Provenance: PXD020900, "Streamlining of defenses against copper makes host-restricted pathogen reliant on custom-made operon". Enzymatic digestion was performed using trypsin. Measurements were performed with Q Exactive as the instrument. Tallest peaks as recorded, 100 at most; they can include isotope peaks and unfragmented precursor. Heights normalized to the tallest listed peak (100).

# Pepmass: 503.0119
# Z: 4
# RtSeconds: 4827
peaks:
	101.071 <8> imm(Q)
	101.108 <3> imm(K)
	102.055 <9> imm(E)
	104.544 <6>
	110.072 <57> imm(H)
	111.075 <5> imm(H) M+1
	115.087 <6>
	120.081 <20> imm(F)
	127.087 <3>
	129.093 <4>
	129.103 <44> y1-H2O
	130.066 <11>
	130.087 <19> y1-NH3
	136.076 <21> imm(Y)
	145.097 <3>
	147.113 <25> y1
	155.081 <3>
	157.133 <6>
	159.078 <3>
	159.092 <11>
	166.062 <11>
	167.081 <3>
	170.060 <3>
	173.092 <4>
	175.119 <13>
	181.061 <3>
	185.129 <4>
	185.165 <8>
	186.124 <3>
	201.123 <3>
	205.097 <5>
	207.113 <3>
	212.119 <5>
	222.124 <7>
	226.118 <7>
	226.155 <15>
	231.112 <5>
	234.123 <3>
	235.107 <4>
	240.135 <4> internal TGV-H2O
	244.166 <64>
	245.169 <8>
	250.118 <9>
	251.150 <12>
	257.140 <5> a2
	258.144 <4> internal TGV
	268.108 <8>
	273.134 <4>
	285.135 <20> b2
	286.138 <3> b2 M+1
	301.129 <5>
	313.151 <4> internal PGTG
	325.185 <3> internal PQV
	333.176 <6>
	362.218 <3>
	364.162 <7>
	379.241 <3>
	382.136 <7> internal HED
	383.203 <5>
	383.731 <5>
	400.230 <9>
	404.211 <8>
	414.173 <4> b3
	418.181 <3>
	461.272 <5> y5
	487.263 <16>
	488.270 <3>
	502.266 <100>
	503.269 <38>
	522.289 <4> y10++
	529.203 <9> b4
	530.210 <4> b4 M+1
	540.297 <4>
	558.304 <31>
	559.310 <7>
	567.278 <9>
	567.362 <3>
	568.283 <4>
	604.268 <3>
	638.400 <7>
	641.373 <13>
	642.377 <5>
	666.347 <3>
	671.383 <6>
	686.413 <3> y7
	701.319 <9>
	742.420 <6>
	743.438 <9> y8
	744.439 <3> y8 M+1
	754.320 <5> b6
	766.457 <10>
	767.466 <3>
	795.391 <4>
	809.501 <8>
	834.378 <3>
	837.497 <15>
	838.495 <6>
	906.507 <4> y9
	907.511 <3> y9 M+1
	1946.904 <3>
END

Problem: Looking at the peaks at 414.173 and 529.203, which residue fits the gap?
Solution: It works out to 115.030, which fits aspartate (D) (residue mass 115.027).

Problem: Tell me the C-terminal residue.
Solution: Lysine (K)

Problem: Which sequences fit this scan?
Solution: {"FHEDPQVLHYGKPGTGVK": 0.99}
Probably mixed in: VIRPTAQALASPQR/3 at m/z 503.30, with y1 175.119 | y3 400.230 | y4 487.263 | y5 558.304 | b5 567.362 | b6 638.400 | y6 671.383 | y7 742.420 | b7 766.457 | b8 837.497